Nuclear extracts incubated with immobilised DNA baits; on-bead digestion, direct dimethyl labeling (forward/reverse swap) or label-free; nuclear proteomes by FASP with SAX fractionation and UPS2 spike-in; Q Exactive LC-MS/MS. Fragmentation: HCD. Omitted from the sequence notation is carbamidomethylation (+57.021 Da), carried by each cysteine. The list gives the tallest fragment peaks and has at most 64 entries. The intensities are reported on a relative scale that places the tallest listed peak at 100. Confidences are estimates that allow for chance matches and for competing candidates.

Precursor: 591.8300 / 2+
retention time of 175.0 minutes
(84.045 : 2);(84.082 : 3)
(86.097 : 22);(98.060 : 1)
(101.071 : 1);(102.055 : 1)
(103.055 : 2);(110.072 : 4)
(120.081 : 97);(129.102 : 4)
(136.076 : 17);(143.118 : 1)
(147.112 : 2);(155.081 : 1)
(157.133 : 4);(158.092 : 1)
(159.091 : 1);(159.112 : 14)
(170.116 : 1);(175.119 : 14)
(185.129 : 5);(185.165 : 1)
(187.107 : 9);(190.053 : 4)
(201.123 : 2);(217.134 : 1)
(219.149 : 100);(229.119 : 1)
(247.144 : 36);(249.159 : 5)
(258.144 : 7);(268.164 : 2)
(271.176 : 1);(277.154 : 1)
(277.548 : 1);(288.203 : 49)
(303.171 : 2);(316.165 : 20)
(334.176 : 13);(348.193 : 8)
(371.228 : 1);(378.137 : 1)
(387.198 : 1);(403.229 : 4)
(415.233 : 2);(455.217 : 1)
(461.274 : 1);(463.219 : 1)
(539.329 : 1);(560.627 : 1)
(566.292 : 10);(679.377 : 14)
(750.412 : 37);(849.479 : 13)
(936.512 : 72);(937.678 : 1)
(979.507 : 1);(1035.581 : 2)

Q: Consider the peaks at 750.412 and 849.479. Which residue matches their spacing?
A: For a gap of 99.067, the match is valine (V), with residue mass 99.068.

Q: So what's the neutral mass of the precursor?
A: Neutral mass: 1181.645 Da; formula: (m/z − 1.00728) × 2.

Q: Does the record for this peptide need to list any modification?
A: No, none to report.

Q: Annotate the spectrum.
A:
imm(L/I)	86.097
imm(F)	120.081
imm(Y)	136.076
internal AL-CO	157.133
y1-NH3	158.092
internal VS-CO	159.112
y1	175.119
internal AL	185.129
internal VS	187.107
internal DL-CO	201.123
a2	219.149
internal DL	229.119
b2	247.144
internal LY-CO	249.159
internal SVA	258.144
y2-NH3	271.176
internal LY	277.154
y2	288.203
b3-H2O	316.165
b3	334.176
internal ALY	348.193
internal SVAL	371.228
y3	403.229
b4-H2O	415.233
internal ALYD	463.219
y4	566.292
y5	679.377
y6	750.412
y7	849.479
y8	936.512
y9	1035.581

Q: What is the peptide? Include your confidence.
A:
1. FVSVALYDLR - 99%

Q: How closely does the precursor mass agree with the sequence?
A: The m/z should be 591.8295 in theory, so the error is +0.8 ppm.

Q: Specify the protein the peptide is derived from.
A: Dedicator of cytokinesis protein 10 (DOCK10, Q96BY6), residues 424 to 433.